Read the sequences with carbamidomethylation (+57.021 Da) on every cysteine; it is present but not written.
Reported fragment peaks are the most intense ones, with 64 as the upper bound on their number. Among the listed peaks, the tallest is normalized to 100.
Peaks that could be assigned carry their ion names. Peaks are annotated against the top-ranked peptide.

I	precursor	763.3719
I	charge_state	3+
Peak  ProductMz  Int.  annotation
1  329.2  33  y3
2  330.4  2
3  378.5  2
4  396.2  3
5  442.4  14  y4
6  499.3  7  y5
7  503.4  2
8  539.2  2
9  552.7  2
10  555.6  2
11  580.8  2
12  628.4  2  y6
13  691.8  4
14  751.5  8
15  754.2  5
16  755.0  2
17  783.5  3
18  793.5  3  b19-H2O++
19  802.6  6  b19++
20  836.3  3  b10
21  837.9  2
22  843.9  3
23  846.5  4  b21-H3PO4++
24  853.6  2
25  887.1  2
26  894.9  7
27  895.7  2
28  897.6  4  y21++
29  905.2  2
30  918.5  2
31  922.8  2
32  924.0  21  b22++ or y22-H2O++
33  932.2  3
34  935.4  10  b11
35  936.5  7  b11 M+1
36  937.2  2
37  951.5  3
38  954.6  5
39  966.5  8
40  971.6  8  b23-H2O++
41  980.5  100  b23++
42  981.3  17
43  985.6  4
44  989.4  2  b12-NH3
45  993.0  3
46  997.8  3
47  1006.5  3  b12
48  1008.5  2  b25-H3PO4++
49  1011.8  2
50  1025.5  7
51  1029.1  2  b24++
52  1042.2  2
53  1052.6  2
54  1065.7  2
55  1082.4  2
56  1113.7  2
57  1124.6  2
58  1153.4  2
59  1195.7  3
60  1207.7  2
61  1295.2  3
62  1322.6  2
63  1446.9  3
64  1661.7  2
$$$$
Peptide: QAS[+79.9663]GAAGAAAVAGGLEGLAGEGLPGR
Conf.: highly likely
Formula: C92H155N30O36P | Calculated monoisotopic mass: 2287.0958 Da | Explained intensity: 61% | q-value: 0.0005

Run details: Experimental condition: organism: Chlamydomonas reinhardtii; material: cells; genotype: tar1-1 mutant; medium: photoautotrophic, nitrogen-deficient, air with 5% CO2. Protein cleavage by trypsin. The spectra were recorded on LTQ Orbitrap. Low-resolution MS/MS; allow 0.5 m/z on fragment masses.